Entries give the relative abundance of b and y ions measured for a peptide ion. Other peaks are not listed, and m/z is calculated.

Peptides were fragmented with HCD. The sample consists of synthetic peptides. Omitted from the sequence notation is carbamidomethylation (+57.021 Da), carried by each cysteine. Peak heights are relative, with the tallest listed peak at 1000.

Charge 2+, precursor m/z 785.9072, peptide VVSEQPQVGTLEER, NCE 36
175.119/100 = y1;
199.144/210 = b2;
286.176/70 = b3;
304.162/150 = y2;
415.219/30 = b4;
433.204/40 = y3;
514.772/50 = y9++;
543.277/20 = b5;
546.288/40 = y4;
647.336/40 = y5;
704.357/300 = y6;
803.426/150 = y7;
931.484/70 = y8;
1028.537/1000 = y9;
1156.596/80 = y10;
1285.638/30 = y11;
1372.670/130 = y12

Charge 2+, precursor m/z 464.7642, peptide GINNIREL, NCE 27
132.102/50 = y1;
171.113/150 = b2;
285.156/40 = b3;
379.711/40 = y6++;
399.199/20 = b4;
417.246/210 = y3;
530.330/170 = y4;
644.373/250 = y5;
668.384/30 = b6;
758.416/1000 = y6;
797.426/20 = b7

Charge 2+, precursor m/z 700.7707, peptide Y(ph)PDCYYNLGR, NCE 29
175.119/80 = y1;
232.140/240 = y2;
341.090/340 = b2;
345.224/130 = y3;
456.117/80 = b3;
459.267/310 = y4;
473.216/20 = y7++;
530.729/20 = y8++;
579.256/1000 = y9++;
616.147/130 = b4;
622.331/510 = y5;
779.211/100 = b5;
785.394/520 = y6;
942.274/60 = b6;
945.425/520 = y7;
1056.317/50 = b7;
1060.452/620 = y8;
1157.504/70 = y9;
1169.401/20 = b8

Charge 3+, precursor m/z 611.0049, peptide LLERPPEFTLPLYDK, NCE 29
147.113/40 = y1;
227.175/160 = b2;
262.140/70 = y2;
305.190/20 = b5++;
318.174/140 = y5++;
374.716/20 = y6++;
418.237/30 = b7++;
425.203/130 = y3;
491.771/40 = b8++;
512.319/40 = b4;
538.287/40 = y4;
542.295/80 = b9++;
598.837/20 = b10++;
611.821/120 = y10++;
635.340/630 = y5;
660.348/40 = y11++;
738.398/90 = y12++;
748.424/100 = y6;
802.920/1000 = y13++;
835.467/150 = b7;
849.472/100 = y7;
859.462/450 = y14++;
982.536/70 = b8;
996.540/60 = y8;
1083.583/130 = b9;
1125.583/20 = y9;
1196.667/40 = b10;
1319.688/30 = y11

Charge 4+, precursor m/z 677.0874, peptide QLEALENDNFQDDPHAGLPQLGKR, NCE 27
175.119/40 = y1;
242.150/150 = b2;
349.719/120 = y6++;
360.235/60 = y3;
371.193/80 = b3;
391.900/140 = y11+++;
434.772/20 = y8++;
442.230/90 = b4;
468.585/20 = y13+++;
470.290/30 = y9++;
473.319/40 = y4;
511.271/30 = y14+++;
538.820/70 = y10++;
555.314/100 = b5;
560.294/90 = y15+++;
587.346/1000 = y11++;
598.308/20 = y16+++;
601.378/10 = y5;
636.650/20 = y17+++;
644.860/110 = y12++;
674.664/80 = y18+++;
684.356/90 = b6;
698.431/170 = y6;
702.373/380 = y13++;
717.679/70 = y19+++;
755.373/90 = y20+++;
766.402/510 = y14++;
779.052/20 = y21+++;
798.399/20 = b7;
822.067/30 = y22+++;
839.937/380 = y15++;
859.761/10 = y23+++;
868.536/70 = y8;
896.958/180 = y16++;
913.426/60 = b8;
939.573/70 = y9;
954.472/100 = y17++;
1004.456/20 = b18++;
1011.493/100 = y18++;
1027.469/50 = b9;
1076.014/40 = y19++;
1173.685/60 = y11

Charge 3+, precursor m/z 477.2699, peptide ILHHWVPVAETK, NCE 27
147.113/20 = y1;
227.175/40 = b2;
248.160/130 = y2;
251.150/20 = b4++;
322.684/560 = y6++;
344.190/210 = b5++;
364.234/40 = b3;
377.203/30 = y3;
393.724/220 = b6++;
442.250/40 = b7++;
448.240/170 = y4;
491.785/10 = b8++;
501.293/110 = b4;
527.303/10 = b9++;
533.788/70 = y9++;
547.309/100 = y5;
602.317/170 = y10++;
644.361/1000 = y6;
658.859/70 = y11++;
687.373/220 = b5;
743.430/30 = y7;
786.441/190 = b6;
929.509/40 = y8;
1066.568/20 = y9

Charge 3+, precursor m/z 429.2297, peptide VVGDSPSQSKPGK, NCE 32
147.113/90 = y1;
199.144/300 = b2;
204.134/160 = y2;
301.187/850 = y3;
366.206/90 = y7++;
371.193/20 = b4;
414.732/1000 = y8++;
429.282/110 = y4;
458.248/420 = y9++;
515.762/30 = y10++;
516.314/270 = y5;
544.273/170 = y11++;
593.807/50 = y12++;
644.373/150 = y6;
731.405/450 = y7;
828.457/430 = y8;
915.489/70 = y9;
1030.516/20 = y10;
1087.538/20 = y11

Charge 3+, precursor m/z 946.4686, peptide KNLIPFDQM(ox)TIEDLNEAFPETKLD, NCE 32
243.145/120 = b2;
247.129/60 = y2;
351.687/80 = y6++;
356.229/200 = b3;
375.224/220 = y3;
425.221/20 = y7++;
469.313/1000 = b4;
476.271/250 = y4;
566.366/10 = b5;
602.805/30 = b10++;
702.367/970 = y6;
713.434/40 = b6;
781.382/30 = b13++;
828.461/50 = b7;
837.924/10 = b14++;
849.435/260 = y7;
920.472/90 = y8;
956.520/30 = b8;
959.467/50 = b16++;
994.985/20 = b17++;
1049.515/50 = y9;
1103.555/20 = b9;
1163.558/60 = y10;
1185.046/20 = y20++;
1204.603/30 = b10;
1276.642/30 = y11;
1317.687/20 = b11;
1391.669/30 = y12;
1520.712/20 = y13

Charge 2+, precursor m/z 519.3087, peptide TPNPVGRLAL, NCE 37
132.102/50 = y1;
199.108/200 = b2;
203.139/20 = y2;
313.151/30 = b3;
363.237/170 = y7++;
468.785/20 = y9++;
472.324/10 = y4;
529.346/270 = y5;
628.414/180 = y6;
725.467/1000 = y7;
839.510/290 = y8;
936.562/20 = y9